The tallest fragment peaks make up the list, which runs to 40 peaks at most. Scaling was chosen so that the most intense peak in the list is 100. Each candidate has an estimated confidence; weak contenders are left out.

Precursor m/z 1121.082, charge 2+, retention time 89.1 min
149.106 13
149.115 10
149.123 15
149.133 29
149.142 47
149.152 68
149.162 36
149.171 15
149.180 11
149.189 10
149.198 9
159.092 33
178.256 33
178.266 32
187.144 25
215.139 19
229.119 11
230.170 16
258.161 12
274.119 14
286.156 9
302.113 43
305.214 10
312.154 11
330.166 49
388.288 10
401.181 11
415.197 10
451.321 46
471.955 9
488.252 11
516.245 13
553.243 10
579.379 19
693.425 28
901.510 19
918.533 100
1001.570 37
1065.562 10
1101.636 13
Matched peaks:
* 451.32 = y1 +K[TMTpro]
* 579.38 = y2 +Q
* 693.43 = y3 +N
* 918.53 = y5 +PQ
* 1065.56 = y6 +M[Oxidation]
* 215.14 = b2 +TI
* 330.17 = b3 +D
* 516.25 = b4 +W
* 901.51 = y5-NH3
* 1001.57 = y6-CH4SO
* 312.15 = b3-H2O
* 187.14 = a2
* 488.25 = a4
* 229.12 = internal ID
* 258.16 = internal WV-CO
* 274.12 = internal DW-CO
* 286.16 = internal WV
* 302.11 = internal DW
* 401.18 = internal DWV
* 415.20 = internal IDW
* 159.09 = imm W
* 305.21 = whole tag
Best hit: TIDWVSFVEVM[Oxidation]PQNQK[TMTpro]
Probability correct: 0.99
Molecular formula: C95[13C]7H158N22[15N]2O30S | Explained intensity: 58% | Cleavages seen: 8 of 15

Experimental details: The biological material was derived from Mus musculus. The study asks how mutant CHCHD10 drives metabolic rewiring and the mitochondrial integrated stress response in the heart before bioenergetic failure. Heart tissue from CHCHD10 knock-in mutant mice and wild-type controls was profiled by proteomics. Recorded for this sample: material: heart. Enzymatic digestion was performed using trypsin. MS2 spectra: HCD, acquired on Orbitrap Fusion Lumos.